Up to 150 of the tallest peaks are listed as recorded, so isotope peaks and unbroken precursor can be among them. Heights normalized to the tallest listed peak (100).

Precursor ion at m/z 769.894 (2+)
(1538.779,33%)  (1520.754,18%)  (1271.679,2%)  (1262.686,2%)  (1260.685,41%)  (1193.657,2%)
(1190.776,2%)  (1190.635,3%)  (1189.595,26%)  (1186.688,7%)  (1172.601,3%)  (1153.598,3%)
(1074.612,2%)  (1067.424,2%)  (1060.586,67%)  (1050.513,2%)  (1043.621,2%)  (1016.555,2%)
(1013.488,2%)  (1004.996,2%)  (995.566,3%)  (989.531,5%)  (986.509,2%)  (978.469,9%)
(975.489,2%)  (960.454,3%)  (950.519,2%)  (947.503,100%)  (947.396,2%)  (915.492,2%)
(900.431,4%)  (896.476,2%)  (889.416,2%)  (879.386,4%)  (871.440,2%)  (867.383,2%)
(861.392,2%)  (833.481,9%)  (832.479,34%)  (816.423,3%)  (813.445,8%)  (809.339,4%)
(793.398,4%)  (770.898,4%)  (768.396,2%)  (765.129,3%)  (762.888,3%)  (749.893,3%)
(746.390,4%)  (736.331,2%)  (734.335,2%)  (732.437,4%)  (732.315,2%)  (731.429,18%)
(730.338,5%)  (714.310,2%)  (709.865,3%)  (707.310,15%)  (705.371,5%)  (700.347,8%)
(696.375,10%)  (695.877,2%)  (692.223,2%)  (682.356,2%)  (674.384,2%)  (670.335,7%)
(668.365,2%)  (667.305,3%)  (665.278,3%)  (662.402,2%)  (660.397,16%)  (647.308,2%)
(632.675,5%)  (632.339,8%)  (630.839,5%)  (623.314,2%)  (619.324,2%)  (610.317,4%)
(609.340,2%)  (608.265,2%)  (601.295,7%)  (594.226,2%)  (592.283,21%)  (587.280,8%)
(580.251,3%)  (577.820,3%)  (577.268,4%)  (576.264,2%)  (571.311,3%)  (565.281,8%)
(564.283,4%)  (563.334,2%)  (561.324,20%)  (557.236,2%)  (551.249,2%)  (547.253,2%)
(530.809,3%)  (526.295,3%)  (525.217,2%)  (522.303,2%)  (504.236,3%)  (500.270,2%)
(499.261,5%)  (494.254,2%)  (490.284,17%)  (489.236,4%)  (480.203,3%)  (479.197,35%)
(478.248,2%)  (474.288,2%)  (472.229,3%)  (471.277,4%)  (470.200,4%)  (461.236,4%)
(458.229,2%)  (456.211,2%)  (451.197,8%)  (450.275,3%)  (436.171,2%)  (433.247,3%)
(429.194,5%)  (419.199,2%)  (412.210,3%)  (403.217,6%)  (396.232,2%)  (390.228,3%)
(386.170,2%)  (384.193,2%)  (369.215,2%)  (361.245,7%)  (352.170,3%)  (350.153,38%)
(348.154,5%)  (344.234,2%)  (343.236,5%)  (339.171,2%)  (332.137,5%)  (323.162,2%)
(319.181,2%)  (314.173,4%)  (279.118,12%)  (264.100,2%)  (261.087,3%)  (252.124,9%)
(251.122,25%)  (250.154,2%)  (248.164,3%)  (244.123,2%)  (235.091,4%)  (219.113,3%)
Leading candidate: MFAELDTAVAELTK [secure]
Chemical formula: C68H111N15O23S
Intensity explained: 60%
Cleavages seen: 11 of 13
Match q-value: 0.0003
Protein: Susd and RagB outer membrane lipoprotein (SAMN05444388_10227, A0A1M5IBB6)
Location: 179-192
Specificity: one end was not made by the enzyme
Matched peaks: 248.16 y2, 361.25 y3, 490.28 y4, 561.32 y5, 660.40 y6, 731.43 y7, 832.48 y8, 947.50 y9, 1060.59 y10, 530.81 y10^2+, 1260.69 y12, 630.84 y12^2+, 279.12 b2, 350.15 b3, 479.20 b4, 592.28 b5, 707.31 b6, 879.39 b8, 978.47 b9, 343.24 y3-H2O, 1172.60 y11-NH3, 332.14 b3-H2O, 861.39 b8-H2O, 960.45 b9-H2O, 251.12 a2, 564.28 a5, 1538.78 precursor, 219.11 internal FA, 314.17 internal AEL, 348.15 internal FAE, 252.12 a2 isotope, 480.20 b4 isotope, 732.44 y7 isotope, 833.48 y8 isotope

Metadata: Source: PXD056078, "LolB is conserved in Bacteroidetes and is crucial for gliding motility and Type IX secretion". The sample derives from Flavobacterium johnsoniae. The protein sample was treated with trypsin for digestion. Spectra were acquired on timsTOF Pro.